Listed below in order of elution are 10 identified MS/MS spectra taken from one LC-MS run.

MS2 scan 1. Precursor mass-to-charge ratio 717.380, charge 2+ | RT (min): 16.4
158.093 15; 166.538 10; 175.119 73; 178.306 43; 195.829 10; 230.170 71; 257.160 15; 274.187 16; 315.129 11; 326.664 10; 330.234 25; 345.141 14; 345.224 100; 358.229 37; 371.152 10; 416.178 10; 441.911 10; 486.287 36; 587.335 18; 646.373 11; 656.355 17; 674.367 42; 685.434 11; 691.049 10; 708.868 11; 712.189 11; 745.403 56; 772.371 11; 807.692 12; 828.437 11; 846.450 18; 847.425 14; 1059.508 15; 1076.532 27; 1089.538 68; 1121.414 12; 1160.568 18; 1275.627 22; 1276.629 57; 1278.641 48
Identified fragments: 158.093 y1-NH3, 175.119 y1, 230.170 intact tag, 257.160 y2-NH3, 274.187 y2, 315.129 int QDA, 330.234 a1, 345.141 int TQD, 345.224 y3, 358.229 b1, 416.178 int ATQD, 486.287 b2, 587.335 b3, 646.373 a4, 656.355 b4-H2O, 674.367 b4, 708.868 prec-NH3++, 745.403 b5, 828.437 b6-H2O, 846.450 b6, 847.425 y8, 1059.508 y10-NH3, 1076.532 y10, 1089.538 b8, 1160.568 b9
Suggested sequence: (tmt)-QQTSATQDAVR (confidence 99%)
Stretches of unproven order: Q7-D8

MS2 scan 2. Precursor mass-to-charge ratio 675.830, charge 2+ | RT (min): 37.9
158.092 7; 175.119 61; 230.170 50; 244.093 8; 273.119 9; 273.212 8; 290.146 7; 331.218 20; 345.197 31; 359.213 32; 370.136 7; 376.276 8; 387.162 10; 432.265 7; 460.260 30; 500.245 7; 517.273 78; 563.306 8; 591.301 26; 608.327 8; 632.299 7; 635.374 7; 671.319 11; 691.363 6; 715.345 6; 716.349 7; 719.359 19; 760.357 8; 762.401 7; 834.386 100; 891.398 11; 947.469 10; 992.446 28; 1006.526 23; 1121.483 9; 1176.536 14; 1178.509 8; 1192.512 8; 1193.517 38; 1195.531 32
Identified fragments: 158.092 y1-NH3, 175.119 y1, 230.170 intact tag, 244.093 int QD, 273.119 y2-NH3, 290.146 y2, 331.218 a1, 359.213 b1, 387.162 y3-NH3, 432.265 a2, 460.260 b2, 500.245 y4-NH3, 517.273 y4, 563.306 a3, 591.301 b3, 632.299 y5, 691.363 a4, 719.359 b4, 760.357 y6, 834.386 b5, 891.398 y7, 947.469 b6, 992.446 y8, 1176.536 b8
Suggested sequence: (tmt)-ETMQDLNDR (confidence 99%)
Stretches of unproven order: none

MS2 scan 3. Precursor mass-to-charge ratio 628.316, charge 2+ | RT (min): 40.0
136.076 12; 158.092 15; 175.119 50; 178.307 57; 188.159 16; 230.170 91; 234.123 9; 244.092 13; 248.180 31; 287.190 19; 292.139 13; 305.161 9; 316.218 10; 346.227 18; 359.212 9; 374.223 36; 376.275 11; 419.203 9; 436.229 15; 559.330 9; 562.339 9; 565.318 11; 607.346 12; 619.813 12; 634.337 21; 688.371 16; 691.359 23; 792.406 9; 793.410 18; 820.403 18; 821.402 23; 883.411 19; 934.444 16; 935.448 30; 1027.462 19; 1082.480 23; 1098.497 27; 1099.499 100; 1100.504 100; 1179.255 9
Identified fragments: 136.076 imm. Y, 158.092 y1-NH3, 175.119 y1, 230.170 intact tag, 287.190 b1, 305.161 y2-NH3, 346.227 a2, 374.223 b2, 419.203 y3-NH3, 436.229 y3, 634.337 b4, 691.359 b5, 792.406 a6, 820.403 b6, 934.444 b7
Suggested sequence: (tmt)-GSPYGENFR (confidence 99%)
Stretches of unproven order: P3-Y4

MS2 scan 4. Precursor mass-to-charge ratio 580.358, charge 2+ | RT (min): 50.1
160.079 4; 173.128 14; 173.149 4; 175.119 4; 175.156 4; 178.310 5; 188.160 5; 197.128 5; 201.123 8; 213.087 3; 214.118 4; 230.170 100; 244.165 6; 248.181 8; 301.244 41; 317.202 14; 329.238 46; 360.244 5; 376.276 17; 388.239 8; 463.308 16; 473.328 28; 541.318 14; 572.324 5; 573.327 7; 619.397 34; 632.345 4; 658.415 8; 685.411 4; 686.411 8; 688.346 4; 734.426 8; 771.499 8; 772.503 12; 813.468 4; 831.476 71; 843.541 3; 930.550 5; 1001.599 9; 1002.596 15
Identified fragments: 213.087 int PD, 230.170 intact tag, 301.244 a1, 329.238 b1, 376.276 y1, 463.308 y2, 541.318 b3, 619.397 y4, 734.426 y5, 813.468 y6-H2O, 831.476 y6
Suggested sequence: (tmt)-VPDGVSK(tmt) (confidence 99%)
Stretches of unproven order: G4-V5

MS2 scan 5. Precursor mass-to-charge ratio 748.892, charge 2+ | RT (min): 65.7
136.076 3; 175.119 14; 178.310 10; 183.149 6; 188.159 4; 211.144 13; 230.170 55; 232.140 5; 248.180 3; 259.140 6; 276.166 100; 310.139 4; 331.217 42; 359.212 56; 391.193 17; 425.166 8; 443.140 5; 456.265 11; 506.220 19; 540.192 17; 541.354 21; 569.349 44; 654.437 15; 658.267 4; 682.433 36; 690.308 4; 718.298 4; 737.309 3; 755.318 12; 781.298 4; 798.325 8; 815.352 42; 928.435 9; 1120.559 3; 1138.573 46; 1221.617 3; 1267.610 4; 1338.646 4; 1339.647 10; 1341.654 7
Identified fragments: 175.119 y1, 183.149 int PL-CO, 211.144 int PL, 230.170 intact tag, 259.140 y2-NH3, 276.166 y2, 310.139 int PPD, 331.217 a1, 359.212 b1, 391.193 y3, 425.166 int PPDD, 443.140 int PDDD, 456.265 b2, 506.220 y4, 540.192 int PPDDD, 541.354 a3, 569.349 b3, 654.437 a4, 682.433 b4, 718.298 y6, 798.325 y7-NH3, 815.352 y7, 928.435 y8, 1120.559 y10-H2O, 1138.573 y10, 1221.617 b9
Suggested sequence: (tmt)-EPLLPPDDDTR (confidence 99%)
Stretches of unproven order: P6-D7

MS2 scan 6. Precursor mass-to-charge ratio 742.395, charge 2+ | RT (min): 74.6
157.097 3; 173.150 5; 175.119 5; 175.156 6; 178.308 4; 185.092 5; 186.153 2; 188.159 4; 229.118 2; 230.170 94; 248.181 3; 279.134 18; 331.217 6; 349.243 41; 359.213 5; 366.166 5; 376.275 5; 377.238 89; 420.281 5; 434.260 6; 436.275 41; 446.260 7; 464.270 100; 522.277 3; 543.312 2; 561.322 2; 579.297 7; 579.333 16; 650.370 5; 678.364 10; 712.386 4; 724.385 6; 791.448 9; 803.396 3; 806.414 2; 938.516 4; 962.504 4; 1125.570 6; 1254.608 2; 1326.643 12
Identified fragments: 175.119 y1, 230.170 intact tag, 331.217 a1, 359.213 b1, 522.277 b2, 579.297 b3, 650.370 a4, 678.364 b4, 791.448 b5, 806.414 y7, 938.516 b6, 962.504 y9, 1125.570 y10
Suggested sequence: (tmt)-EYGVIFANGER (confidence 90%)
Stretches of unproven order: A7-E10

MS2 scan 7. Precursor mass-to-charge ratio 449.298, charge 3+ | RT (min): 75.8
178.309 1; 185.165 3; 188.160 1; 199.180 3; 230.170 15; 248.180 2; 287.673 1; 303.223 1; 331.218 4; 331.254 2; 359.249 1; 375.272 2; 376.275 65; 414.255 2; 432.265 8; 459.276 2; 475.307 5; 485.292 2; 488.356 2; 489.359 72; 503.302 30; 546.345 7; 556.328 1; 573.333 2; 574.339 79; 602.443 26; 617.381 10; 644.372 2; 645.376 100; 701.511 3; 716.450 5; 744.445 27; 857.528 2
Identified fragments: 230.170 intact tag, 303.223 a1, 331.218 b1, 359.249 y1-NH3, 376.275 y1, 414.255 b2-H2O, 432.265 b2, 475.307 a3, 485.292 b3-H2O, 489.359 y2, 503.302 b3, 546.345 a4, 556.328 b4-H2O, 574.339 b4, 602.443 y3, 617.381 a5, 645.376 b5, 701.511 y4, 716.450 a6, 744.445 b6, 857.528 b7
Suggested sequence: (tmt)-TTAAAVILK(tmt) (confidence 99%)
Stretches of unproven order: none

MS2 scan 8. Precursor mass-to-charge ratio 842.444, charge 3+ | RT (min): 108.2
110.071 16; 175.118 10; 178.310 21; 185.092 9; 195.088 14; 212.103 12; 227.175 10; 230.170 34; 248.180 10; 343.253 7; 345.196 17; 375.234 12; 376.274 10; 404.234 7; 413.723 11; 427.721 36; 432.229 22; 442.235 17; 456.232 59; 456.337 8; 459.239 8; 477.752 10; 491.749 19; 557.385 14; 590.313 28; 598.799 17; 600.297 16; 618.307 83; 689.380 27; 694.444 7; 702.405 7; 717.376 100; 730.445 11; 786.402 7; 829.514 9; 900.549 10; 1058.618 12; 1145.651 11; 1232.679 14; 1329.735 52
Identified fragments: 110.071 imm. H, 175.118 y1, 185.092 int PS, 195.088 int HG, 227.175 int LL, 230.170 intact tag, 345.196 b1, 375.234 y3, 404.234 a2, 427.721 b5++, 432.229 b2, 456.232 b6++, 491.749 b7++, 590.313 a3, 598.799 b9++, 600.297 b3-H2O, 618.307 b3, 689.380 a4, 717.376 b4, 730.445 y6, 829.514 y7, 900.549 y8, 1058.618 y10, 1145.651 y11, 1232.679 y12, 1329.735 y13
Suggested sequence: (tmt)-DSWVHGAVDPSSGTAVLLEISR (confidence 99%)
Stretches of unproven order: V8-D9, G13-T14, L17-E19, I20-S21

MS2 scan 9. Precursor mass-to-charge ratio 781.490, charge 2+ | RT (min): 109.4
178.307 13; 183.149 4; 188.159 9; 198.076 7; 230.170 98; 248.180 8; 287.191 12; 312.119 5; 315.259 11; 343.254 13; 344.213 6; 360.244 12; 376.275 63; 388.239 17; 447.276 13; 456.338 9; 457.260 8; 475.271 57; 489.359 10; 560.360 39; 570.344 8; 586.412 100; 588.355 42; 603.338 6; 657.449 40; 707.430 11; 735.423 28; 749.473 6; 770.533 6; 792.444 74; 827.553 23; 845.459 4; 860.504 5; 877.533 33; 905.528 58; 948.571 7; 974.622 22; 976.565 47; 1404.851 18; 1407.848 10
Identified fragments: 230.170 intact tag, 287.191 b1, 360.244 a2, 376.275 y1, 388.239 b2, 447.276 a3, 457.260 b3-H2O, 475.271 b3, 489.359 y2, 560.360 a4, 570.344 b4-H2O, 586.412 y3, 588.355 b4, 657.449 y4, 707.430 a5, 735.423 b5, 770.533 y5, 792.444 b6, 827.553 y6, 877.533 a7, 905.528 b7, 948.571 a8, 974.622 y7, 976.565 b8
Suggested sequence: (tmt)-GTSIFGLAPLK(tmt) (confidence 99%)
Stretches of unproven order: none

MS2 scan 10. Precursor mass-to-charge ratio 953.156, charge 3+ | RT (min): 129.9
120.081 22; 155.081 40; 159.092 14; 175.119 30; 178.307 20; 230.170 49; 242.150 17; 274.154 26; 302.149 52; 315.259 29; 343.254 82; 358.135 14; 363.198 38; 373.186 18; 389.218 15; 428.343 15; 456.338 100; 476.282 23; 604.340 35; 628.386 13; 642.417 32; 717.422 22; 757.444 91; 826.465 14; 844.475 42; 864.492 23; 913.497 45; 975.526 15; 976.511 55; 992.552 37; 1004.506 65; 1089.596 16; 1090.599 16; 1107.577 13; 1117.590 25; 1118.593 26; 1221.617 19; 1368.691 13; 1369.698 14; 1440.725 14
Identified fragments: 120.081 imm. F, 155.081 int PG, 159.092 imm. W, 175.119 y1, 230.170 intact tag, 242.150 int IQ, 302.149 int PGF, 315.259 a1, 343.254 b1, 358.135 int NDQ, 363.198 y3, 373.186 int PGFA, 389.218 int QFI, 428.343 a2, 456.338 b2, 476.282 y4, 604.340 y5, 642.417 b3, 717.422 y6, 757.444 b4, 826.465 b5-H2O, 844.475 b5, 864.492 y7, 975.526 y8-NH3, 976.511 a6, 992.552 y8, 1004.506 b6, 1089.596 a7, 1090.599 a7 isotope, 1107.577 y9, 1117.590 b7, 1118.593 b7 isotope, 1221.617 y10, 1368.691 y11, 1369.698 y11 isotope
Suggested sequence: (tmt)-LIWDSC(cam)LPGFAFNDQFIQISTR (confidence 99%)
Stretches of unproven order: P8-A11, S20-T21

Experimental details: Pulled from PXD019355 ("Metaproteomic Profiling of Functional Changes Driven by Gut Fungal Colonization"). The sample originates from Mus musculus. Gnotobiotic mice were colonized with a bacterial consortium, a fungal consortium, both, or kept germ-free to study how gut fungi change the host proteome. Jejunal tissue was analysed with TMT 6-plex labelling, with several samples mixed in each run. Conditions of this sample: material: jejunal tissue. The peptides come from proteins digested with trypsin. The instrument was Orbitrap Fusion Lumos, and the fragmentation method was HCD.